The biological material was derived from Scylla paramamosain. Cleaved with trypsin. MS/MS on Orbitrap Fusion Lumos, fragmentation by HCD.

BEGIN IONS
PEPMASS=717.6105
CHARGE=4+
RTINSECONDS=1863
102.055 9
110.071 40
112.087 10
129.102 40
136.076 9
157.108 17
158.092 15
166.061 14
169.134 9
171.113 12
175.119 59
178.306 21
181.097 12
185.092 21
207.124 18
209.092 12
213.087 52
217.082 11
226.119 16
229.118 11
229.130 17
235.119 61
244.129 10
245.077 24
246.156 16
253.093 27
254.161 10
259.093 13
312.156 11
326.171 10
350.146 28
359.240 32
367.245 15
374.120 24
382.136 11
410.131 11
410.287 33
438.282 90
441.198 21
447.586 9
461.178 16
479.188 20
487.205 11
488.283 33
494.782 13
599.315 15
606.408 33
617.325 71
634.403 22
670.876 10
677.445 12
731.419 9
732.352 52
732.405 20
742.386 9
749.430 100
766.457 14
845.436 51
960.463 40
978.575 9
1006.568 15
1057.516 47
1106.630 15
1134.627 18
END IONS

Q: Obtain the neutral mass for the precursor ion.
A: The calculation (m/z − 1.00728) × 4 returns 2866.413 Da.

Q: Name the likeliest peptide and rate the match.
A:
- RPLAPVDKEQPHDEPTPDLDEEIAR, probability 0.99

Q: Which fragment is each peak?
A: [(102.055, "imm. E"), (110.071, "imm. H"), (112.087, "imm. R-NH3"), (157.108, "y1-H2O"), (158.092, "y1-NH3"), (175.119, "y1"), (185.092, "internal PD-CO"), (207.124, "internal PH-CO"), (213.087, "internal PD"), (217.082, "internal DE-CO"), (226.119, "internal QP"), (229.118, "internal DL"), (229.130, "y2-NH3"), (235.119, "internal PH"), (244.129, "internal DK"), (245.077, "internal DE"), (246.156, "y2"), (253.093, "internal HD"), (254.161, "b2"), (259.093, "internal EE"), (312.156, "internal PVD"), (326.171, "internal PDL"), (350.146, "internal PHD"), (359.240, "y3"), (367.245, "b3"), (374.120, "internal DEE"), (382.136, "internal HDE"), (410.287, "a4"), (438.282, "b4"), (441.198, "internal PDLD"), (479.188, "internal PHDE"), (487.205, "internal LDEE"), (488.283, "y4"), (494.782, "b9-H2O++"), (599.315, "y5-H2O"), (606.408, "a6"), (617.325, "y5"), (634.403, "b6"), (731.419, "b7-H2O"), (732.352, "y6"), (732.405, "b7-NH3"), (742.386, "b13++"), (749.430, "b7"), (845.436, "y7"), (960.463, "y8"), (978.575, "a9"), (1006.568, "b9"), (1057.516, "y9"), (1106.630, "a10"), (1134.627, "b10")]

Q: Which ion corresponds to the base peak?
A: You are looking at b7 at m/z 749.430, which corresponds to the first 7 residues (RPLAPVD), charge 1+.

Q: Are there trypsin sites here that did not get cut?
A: The chain stayed uncut after K8, which makes 1.